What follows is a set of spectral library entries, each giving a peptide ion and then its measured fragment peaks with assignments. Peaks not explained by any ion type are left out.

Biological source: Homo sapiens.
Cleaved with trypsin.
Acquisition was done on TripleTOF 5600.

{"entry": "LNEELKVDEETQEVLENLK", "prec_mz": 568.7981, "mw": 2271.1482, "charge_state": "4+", "peak_mz": [86.098,102.056,129.102,228.135,258.106,260.193,340.156,357.181,374.238,472.241,485.275,486.217,486.259,503.291,616.366,715.432,779.367,826.456,844.484,1070.554,1282.607,1300.620], "rel_int": [30,16,14,16,9,8,9,25,10,8,13,10,8,23,100,28,8,11,14,10,8,10], "annotation": ["Imm-L/I","Imm-E","y1-H2O+","b2+","int(QE)","y2+","b3-NH3+","b3+","y3+","int(KVDE)","y4-H2O+","b4+","y4-NH3+","y4+","y5+","y6+","b13++","b7+","y7+","b9+","b11-H2O+","b11+"]}
Confidence in the match: 99%

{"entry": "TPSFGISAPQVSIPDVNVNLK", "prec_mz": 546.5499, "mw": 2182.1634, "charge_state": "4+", "peak_mz": [86.097,213.088,214.121,226.121,260.200,328.166,374.245,412.220,426.204,441.249,449.758,473.319,490.234,502.270,587.352,603.320,672.342,686.435,690.355,711.910,728.408,743.390,761.391,801.457,881.485,898.507,986.496,1154.614], "rel_int": [55,37,14,87,19,21,25,25,22,14,72,26,18,13,81,29,28,22,22,17,22,31,55,52,17,100,37,14], "annotation": ["Imm-L/I","int(PD)","int(VN)","int(PQ)","y2+","int(NVN)","y3+","int(PQVS)","int(PDVN)","y8-NH3++","y8++","y4+","b5+","int(PSFGI)","y5+","b6+","b7-H2O+","y6+","b7+","y13++","precursor+++","b8-H2O+","b8+","y7+","y8-NH3+","y8+","b10+","b12-H2O+"]}
Confidence in the match: 99%

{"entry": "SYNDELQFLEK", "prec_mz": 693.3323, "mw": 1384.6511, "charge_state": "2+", "peak_mz": [120.079,136.077,147.115,223.111,251.104,276.156,359.120,389.244,472.207,536.306,646.371,647.336,664.370,777.462,906.502,1021.505,1117.544,1118.536,1135.550], "rel_int": [24,27,21,100,24,34,18,24,27,57,18,15,30,39,33,24,16,33,27], "annotation": ["Imm-F","Imm-Y","y1+","a2+","b2+","y2+","int(NDE)","y3+","int(NDEL)","y4+","y5-H2O+","y5-NH3+","y5+","y6+","y7+","y8+","y9-H2O+","y9-NH3+","y9+"]}
Confidence in the match: 99%